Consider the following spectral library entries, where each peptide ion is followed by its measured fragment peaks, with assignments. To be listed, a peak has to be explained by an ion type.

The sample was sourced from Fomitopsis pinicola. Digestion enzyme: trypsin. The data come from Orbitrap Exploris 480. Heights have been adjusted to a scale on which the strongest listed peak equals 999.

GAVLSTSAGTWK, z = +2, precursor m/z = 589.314
129.066(95) = b2
129.102(111) = y1-H2O
185.164(106) = internal-VL-CO
213.161(95) = internal-VL
228.134(806) = b3
333.192(160) = y2
434.240(140) = y3
491.261(171) = y4
562.298(92) = y5
649.326(128) = y6
750.378(264) = y7
837.407(999) = y8
950.491(445) = y9
Certainty: 99%

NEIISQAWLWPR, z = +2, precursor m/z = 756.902
175.119(241) = y1
216.098(356) = a2
244.091(999) = b2
272.172(257) = y2
357.178(594) = b3
458.249(251) = y3
1043.540(747) = y8
1156.630(736) = y9
1269.713(317) = y10
Certainty: 99%

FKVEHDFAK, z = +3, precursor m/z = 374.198
120.081(999) = imm. F
129.102(792) = y1-H2O
130.086(191) = y1-NH3
147.113(248) = y1
201.124(85) = y2-NH3
218.150(60) = y2
309.155(92) = y5++
364.672(43) = y6-H2O++
365.167(34) = y6-NH3++
365.218(80) = y3
378.685(40) = b6++
423.208(54) = y7++
480.246(64) = y4
487.259(68) = y8++
494.269(34) = internal-KVEH
617.304(67) = y5
746.344(70) = y6
845.418(43) = y7
Certainty: 99%

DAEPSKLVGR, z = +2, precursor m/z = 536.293
159.076(324) = a2
175.118(225) = y1
187.071(568) = b2
232.140(91) = y2
313.185(103) = internal-PSK
331.208(116) = y3
378.739(475) = y7++
434.256(240) = y8-H2O++
444.294(179) = y4
572.384(93) = y5
659.418(188) = y6
756.472(999) = y7
Certainty: 99%

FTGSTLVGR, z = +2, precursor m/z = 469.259
120.081(999) = imm. F
159.077(27) = internal-TG
175.119(102) = y1
221.129(358) = a2
231.113(52) = b2-H2O
232.140(74) = y2
249.124(81) = b2
288.136(49) = b3-H2O
314.184(22) = y3-NH3
331.208(96) = y3
444.293(69) = y4
545.341(102) = y5
632.374(97) = y6
671.381(48) = y7-H2O
689.394(749) = y7
772.437(35) = y8-H2O
790.445(240) = y8
Certainty: 99%